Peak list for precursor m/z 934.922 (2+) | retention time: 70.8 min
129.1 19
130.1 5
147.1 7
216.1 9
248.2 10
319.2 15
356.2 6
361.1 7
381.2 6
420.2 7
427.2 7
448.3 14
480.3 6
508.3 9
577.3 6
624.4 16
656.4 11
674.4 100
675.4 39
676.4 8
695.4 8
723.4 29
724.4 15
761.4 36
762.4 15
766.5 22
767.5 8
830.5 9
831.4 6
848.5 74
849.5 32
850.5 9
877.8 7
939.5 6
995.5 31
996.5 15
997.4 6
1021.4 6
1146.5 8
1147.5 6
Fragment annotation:
674.4 → y6
848.5 → y8
675.4 → y6 M+1
761.4 → y7
849.5 → y8 M+1
995.5 → y9
723.4 → b7
129.1 → y1-H2O
624.4 → b6
724.4 → b7 M+1
996.5 → y9 M+1
762.4 → y7 M+1
319.2 → y3
448.3 → y4
656.4 → y6-H2O
248.2 → y2
216.1 → b2
830.5 → y8-H2O
1146.5 → y10
695.4 → a7
147.1 → y1
420.2 → b4
1021.4 → b9
1147.5 → y10 M+1
577.3 → y5
Candidates, best first:
1) SKGFGFVC(triox)FSSPEEATK - 90%
Chemical formula: C82H121N19O29S | Calculated monoisotopic mass: 1867.8298 Da | Explained intensity: 82% | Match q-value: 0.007

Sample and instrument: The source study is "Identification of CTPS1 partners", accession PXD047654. Sample origin: Homo sapiens. Experimental condition: strain: HEK293T; material: cells; extract: GFP-Trap immunoprecipitate, on-bead tryptic digest. The peptides result from digestion with trypsin. Spectra were recorded on Orbitrap Fusion using HCD fragmentation. The fragment scans are low resolution (about ±0.5 m/z).